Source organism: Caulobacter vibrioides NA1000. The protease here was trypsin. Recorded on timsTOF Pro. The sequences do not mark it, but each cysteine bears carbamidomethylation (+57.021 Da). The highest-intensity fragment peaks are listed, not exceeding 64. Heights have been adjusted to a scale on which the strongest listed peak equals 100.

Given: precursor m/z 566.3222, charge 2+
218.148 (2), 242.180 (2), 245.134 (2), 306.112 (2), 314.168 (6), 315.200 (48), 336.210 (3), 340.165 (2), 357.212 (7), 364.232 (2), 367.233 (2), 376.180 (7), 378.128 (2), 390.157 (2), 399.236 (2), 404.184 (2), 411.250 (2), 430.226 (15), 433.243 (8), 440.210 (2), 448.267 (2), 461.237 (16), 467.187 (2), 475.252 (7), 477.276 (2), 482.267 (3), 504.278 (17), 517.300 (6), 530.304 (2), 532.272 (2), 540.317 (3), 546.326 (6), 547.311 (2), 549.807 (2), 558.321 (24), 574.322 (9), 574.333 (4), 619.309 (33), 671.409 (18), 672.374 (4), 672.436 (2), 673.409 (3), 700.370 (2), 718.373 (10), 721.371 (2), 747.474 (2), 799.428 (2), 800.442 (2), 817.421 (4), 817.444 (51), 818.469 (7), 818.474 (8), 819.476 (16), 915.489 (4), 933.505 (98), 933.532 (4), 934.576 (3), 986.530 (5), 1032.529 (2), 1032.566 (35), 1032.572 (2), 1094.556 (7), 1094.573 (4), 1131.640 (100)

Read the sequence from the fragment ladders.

For precursor m/z 566.3222 and charge 2+: neutral mass 1130.630 Da.

y series, reading in from the C-terminus, initial value water plus a proton (19.018):
y2 218.148: +199.130 = tentatively A + K, order unknown
y3 315.200: +97.052 = P
y4 430.226: +115.026 = D
y5 558.321: +128.095 = K
y6 671.409: +113.088 = L/I
y7 818.474: +147.065 = F
y8 933.505: +115.031 = D
y9 1032.572: +99.067 = V
Interval from the last y ion to the full peptide (MH+): 99.07 = V

The b ladder begins at 1.007 (a proton) and is read from the N-terminus:
b? 314.168: +313.161 = a gap that this step does not resolve
b? 461.237: +147.069 = F
b? 574.322: +113.085 = L/I
b? 817.444: +243.122 = tentatively D + K, or R + S, order unknown
Difference between MH+ less water and the last b ion: 296.18 = a gap that this step does not resolve

That gives VVDFLKDP[199.130]; these steps do not settle the rest. I and L are not distinguished.

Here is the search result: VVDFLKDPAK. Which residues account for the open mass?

AK accounts for the 199.130 gap (calc. 199.132).
Whole peptide: calculated 1130.634 Da, measured 1130.630.

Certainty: 99%
Identified fragments: y2 218.148; b3 314.168; y3 315.200; y6++ 336.210; int. LKD 357.212; y4 430.226; a4 433.243; b4 461.237; int. VDFL 475.252; int. DFLK 504.278; y5-H2O 540.317; a5 546.326; y5 558.321; b5 574.322; y6 671.409; b7-H2O 799.428; b7 817.444; y7 818.474; y8-H2O 915.489; y8 933.505; y9 1032.572; prec 1131.640